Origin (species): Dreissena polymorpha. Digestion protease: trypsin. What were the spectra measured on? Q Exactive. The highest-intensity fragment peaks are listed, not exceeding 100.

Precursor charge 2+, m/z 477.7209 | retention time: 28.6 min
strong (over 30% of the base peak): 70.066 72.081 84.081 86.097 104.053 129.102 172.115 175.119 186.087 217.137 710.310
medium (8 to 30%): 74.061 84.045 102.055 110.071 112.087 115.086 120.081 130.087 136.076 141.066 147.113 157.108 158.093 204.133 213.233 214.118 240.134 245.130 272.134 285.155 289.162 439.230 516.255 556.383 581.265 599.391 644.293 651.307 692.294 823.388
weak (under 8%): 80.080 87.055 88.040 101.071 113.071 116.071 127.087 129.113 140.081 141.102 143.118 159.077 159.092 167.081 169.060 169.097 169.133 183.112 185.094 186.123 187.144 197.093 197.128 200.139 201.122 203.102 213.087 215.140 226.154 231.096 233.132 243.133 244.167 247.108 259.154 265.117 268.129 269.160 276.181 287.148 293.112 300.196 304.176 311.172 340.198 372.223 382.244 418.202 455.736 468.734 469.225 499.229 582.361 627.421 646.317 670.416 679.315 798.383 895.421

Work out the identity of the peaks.
175.119  y1 +R
289.162  y2 +N
418.202  y3 +E
581.265  y4 +Y
710.310  y5 +E
823.388  y6 +I
245.130  b2 +MI
157.108  y1-H2O
158.093  y1-NH3
272.134  y2-NH3
692.294  y5-H2O
217.137  a2
84.045  imm. E-H2O
86.097  imm. L/I
87.055  imm. N
102.055  imm. E
104.053  imm. M
112.087  imm. R-NH3
129.113  imm. R
136.076  imm. Y

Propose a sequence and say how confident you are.
MIEYENR (prob. 0.99)
Another precursor seems to contribute: RFPDYTR [z=2] - b2 304.176, y3 439.230, b4 516.255, y5 651.307, b5 679.315